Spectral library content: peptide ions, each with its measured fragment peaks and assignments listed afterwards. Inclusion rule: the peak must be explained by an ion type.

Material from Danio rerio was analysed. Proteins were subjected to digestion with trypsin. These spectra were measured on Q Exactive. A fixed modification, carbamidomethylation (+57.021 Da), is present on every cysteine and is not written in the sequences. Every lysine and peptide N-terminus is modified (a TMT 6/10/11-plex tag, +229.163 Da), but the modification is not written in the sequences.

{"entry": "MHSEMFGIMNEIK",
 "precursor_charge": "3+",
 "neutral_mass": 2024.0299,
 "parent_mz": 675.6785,
 "ms2": [[102.055, 18, "E immonium"], [104.054, 26, "M immonium"], [110.072, 9, "H immonium"], [120.081, 49, "F immonium"], [230.170, 100, "whole tag"], [244.093, 10, "internal NE"], [249.639, 8, "b2++"], [284.150, 8, "b3-H2O++"], [293.154, 11, "b3++"], [348.670, 40, "b4-H2O++"], [357.676, 75, "b4++"], [361.211, 24, "b1"], [375.133, 9, "internal MNE"], [376.276, 85, "y1"], [423.196, 27, "b5++"], [489.360, 41, "y2"], [498.270, 34, "b2"], [525.242, 23, "b7++"], [585.303, 13, "b3"], [647.303, 71, "b9++"], [686.353, 12, "a4"], [714.342, 66, "b4"], [732.444, 47, "y4"], [845.381, 21, "b5"], [863.489, 29, "y5"], [1049.477, 26, "b7"]]}
Match confidence: 99%

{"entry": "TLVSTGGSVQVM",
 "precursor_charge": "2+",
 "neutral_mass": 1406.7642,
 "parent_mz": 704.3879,
 "ms2": [[150.059, 20, "y1"], [228.135, 16, "internal VQ"], [230.171, 70, "whole tag"], [331.218, 21, "b1"], [444.302, 28, "b2"], [543.373, 100, "b3"], [630.404, 26, "b4"], [731.453, 19, "b5"], [845.493, 23, "b7"], [904.533, 20, "a8"], [914.515, 68, "b8-H2O"], [932.523, 26, "b8"]]}
Match confidence: 99%

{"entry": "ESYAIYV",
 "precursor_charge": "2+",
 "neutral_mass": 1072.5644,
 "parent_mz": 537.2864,
 "ms2": [[118.087, 4, "y1"], [136.076, 100, "Y immonium"], [230.170, 16, "whole tag"], [281.150, 9, "y2"], [331.218, 5, "a1"], [359.213, 12, "b1"], [418.250, 4, "a2"], [428.234, 3, "b2-H2O"], [446.245, 25, "b2"], [581.313, 24, "a3"], [591.297, 7, "b3-H2O"], [609.308, 53, "b3"], [652.350, 18, "a4"], [680.345, 62, "b4"], [765.434, 6, "a5"], [793.429, 6, "b5"]]}
Match confidence: 99%